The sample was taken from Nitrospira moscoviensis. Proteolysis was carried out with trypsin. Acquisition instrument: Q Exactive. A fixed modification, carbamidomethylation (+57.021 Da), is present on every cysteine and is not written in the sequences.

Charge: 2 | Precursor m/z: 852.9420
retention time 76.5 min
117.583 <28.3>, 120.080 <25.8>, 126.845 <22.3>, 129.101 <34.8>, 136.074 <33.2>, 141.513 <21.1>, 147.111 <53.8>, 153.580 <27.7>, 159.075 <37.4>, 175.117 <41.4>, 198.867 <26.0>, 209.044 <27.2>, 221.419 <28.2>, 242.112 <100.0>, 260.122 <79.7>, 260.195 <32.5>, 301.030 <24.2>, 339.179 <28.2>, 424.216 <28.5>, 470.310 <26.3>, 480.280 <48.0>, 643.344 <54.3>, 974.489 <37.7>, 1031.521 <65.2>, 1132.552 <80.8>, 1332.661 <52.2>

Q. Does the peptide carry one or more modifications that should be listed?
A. None.

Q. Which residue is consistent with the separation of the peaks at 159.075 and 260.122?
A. Taking the difference yields 101.047, in agreement with threonine (T), residue mass 101.048.

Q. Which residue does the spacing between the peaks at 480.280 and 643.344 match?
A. The residue matching the gap of 163.064 is tyrosine (Y), residue mass 163.063.

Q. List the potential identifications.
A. SATISITGPYAYGYLK (prob. 99%)

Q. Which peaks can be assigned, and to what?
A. 147.111 [y1+] | 260.195 [y2+] | 480.280 [y4+] | 643.344 [y5+] | 974.489 [y8+] | 1031.521 [y9+] | 1132.552 [y10+] | 1332.661 [y12+] | 159.075 [b2+] | 260.122 [b3+] | 129.101 [y1-H2O+] | 242.112 [b3-H2O+] | 136.074 [immonium Y]

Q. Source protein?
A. Peptide chain release factor 2 (prfB, A0A0K2GCL6), residues 174 to 189.

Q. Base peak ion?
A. Ion: b3-H2O+. m/z: 242.112. Corresponds to the first 3 residues (SAT), charge 1+ after loss of water.

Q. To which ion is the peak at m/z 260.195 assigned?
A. The peak at m/z 260.195 is the ion y2+, which here means the last 2 residues (LK), charge 1+.

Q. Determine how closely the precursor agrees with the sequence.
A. Theoretical m/z 852.9458; mass error -4.4 ppm.